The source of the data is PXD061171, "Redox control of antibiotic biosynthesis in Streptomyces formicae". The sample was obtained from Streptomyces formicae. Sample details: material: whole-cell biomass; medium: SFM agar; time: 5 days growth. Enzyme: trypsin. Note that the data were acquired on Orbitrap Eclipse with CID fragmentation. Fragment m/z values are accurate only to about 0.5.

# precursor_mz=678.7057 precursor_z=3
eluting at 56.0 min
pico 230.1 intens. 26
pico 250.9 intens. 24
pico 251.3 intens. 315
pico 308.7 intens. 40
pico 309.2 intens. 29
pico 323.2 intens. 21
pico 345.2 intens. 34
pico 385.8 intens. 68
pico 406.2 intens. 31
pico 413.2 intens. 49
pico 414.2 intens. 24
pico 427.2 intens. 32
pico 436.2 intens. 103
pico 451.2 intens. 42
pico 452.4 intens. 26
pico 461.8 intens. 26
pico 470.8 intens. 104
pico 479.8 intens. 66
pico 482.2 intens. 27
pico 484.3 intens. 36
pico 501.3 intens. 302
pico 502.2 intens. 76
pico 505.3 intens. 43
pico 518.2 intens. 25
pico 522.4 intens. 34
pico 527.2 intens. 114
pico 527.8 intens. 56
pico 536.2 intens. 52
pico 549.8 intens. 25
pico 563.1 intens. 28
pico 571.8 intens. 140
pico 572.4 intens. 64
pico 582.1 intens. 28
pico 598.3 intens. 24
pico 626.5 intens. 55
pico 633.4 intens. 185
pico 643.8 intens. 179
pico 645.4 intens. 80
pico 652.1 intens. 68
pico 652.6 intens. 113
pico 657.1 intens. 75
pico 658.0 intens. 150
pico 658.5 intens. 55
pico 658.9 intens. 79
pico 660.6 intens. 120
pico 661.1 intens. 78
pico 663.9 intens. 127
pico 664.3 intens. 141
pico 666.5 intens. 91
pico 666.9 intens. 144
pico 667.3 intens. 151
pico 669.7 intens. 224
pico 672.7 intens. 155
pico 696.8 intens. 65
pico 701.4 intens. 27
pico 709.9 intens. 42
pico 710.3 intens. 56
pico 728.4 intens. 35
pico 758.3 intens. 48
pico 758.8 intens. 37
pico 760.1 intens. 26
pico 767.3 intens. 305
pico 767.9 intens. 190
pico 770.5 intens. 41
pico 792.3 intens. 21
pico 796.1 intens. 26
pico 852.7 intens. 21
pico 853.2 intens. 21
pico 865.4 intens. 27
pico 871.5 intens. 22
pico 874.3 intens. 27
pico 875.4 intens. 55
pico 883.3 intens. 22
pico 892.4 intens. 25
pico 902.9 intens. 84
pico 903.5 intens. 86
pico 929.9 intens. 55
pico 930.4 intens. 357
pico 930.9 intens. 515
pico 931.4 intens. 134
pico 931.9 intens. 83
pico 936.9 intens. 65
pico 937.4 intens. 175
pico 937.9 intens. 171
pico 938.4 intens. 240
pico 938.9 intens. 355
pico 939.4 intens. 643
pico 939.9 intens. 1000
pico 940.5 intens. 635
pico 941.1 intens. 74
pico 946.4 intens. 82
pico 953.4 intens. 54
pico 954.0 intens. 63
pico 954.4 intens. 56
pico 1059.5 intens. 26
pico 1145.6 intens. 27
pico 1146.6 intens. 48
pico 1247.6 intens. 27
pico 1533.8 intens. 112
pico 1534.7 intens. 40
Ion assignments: 501.3 (y(4)) | 251.3 (y(4)^2) | 892.4 (y(7)) | 482.2 (y(8)^2) | 406.2 (b(1)) | 505.3 (b(2)) | 633.4 (b(3)) | 770.5 (b(4)) | 871.5 (b(5)) | 436.2 (b(5)^2) | 571.8 (b(8)^2) | 645.4 (b(9)^2) | 709.9 (b(10)^2) | 1533.8 (b(11)) | 767.3 (b(11)^2) | 796.1 (b(12)^2) | 930.9 (b(14)^2) | 484.3 (y(4)-NH3) | 728.4 (y(6)-NH3) | 946.4 (y(8)-NH3) | 527.2 (b(7)-H2O^2) | 672.7 (prec-H2O^3) | 502.2 (y(4) iso1) | 1534.7 (b(11) iso1)
Matches: {"(+304.21)-TVQHTSLAFEDGLRR": "99%"}
Mods: a TMTpro tag on the N-terminus; Calculated mass: 2033.0979 Da; Share of listed intensity explained: 27%; Cleavages seen: 12 of 14; Source protein: L-fuco-beta-pyranose dehydrogenase (KY5_0904c, A0A291Q2T6); Protein positions: 120-134; Protein's organism: Streptomyces formicae; Precursor neutral mass: 2033.095 Da; Residues the ladder does not order: S6-L7, L13-R14